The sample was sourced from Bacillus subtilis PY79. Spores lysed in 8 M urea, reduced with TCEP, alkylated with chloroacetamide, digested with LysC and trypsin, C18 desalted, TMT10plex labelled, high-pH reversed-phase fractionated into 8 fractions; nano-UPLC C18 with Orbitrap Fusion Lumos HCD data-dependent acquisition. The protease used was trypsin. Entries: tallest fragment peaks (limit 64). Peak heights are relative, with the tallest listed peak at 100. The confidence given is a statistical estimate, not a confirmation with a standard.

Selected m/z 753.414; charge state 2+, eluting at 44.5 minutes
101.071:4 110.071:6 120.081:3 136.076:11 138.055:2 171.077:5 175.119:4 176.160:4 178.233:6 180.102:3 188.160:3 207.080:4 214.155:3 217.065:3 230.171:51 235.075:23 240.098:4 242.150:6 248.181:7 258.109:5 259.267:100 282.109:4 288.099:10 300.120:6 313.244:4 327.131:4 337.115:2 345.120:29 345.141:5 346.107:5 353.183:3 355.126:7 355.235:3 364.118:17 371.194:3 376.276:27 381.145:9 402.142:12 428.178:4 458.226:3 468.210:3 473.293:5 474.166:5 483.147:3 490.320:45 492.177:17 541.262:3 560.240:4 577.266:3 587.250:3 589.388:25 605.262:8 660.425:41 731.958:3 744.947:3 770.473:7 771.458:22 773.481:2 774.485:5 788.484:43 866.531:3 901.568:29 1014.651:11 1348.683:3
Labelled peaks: {"376.276": "y1 +K[TMT6plex]", "490.320": "y2 +N", "589.388": "y3 +V", "660.425": "y4 +A", "788.484": "y5 +Q", "901.568": "y6 +I", "1014.651": "y7 +L", "235.075": "b2 +M[Oxidation]S", "364.118": "b3 +E", "492.177": "b4 +Q", "605.262": "b5 +L", "473.293": "y2-NH3", "771.458": "y5-NH3", "171.077": "b2-CH4SO", "217.065": "b2-H2O", "300.120": "b3-CH4SO", "346.107": "b3-H2O", "428.178": "b4-CH4SO", "474.166": "b4-H2O", "541.262": "b5-CH4SO", "587.250": "b5-H2O", "207.080": "a2", "577.266": "a5", "214.155": "internal QL-CO", "240.098": "internal EQ-H2O", "242.150": "internal QL", "258.109": "internal EQ", "327.131": "internal SEQ-H2O", "345.141": "internal SEQ", "353.183": "internal EQL-H2O", "355.235": "internal QLI", "371.194": "internal EQL", "458.226": "internal SEQL", "101.071": "immonium Q", "230.171": "tag ion"}
Match: M[Oxidation]SEQLIQAVNK[TMT6plex]
Confidence: very high
Monoisotopic mass: 1504.8122 Da | Matched intensity: 63% | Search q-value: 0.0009 | Protein match: General stress protein 20U (dps, P80879) | Protein positions: 1-11 | Organism: Bacillus subtilis | Measured neutral mass: 1504.813 Da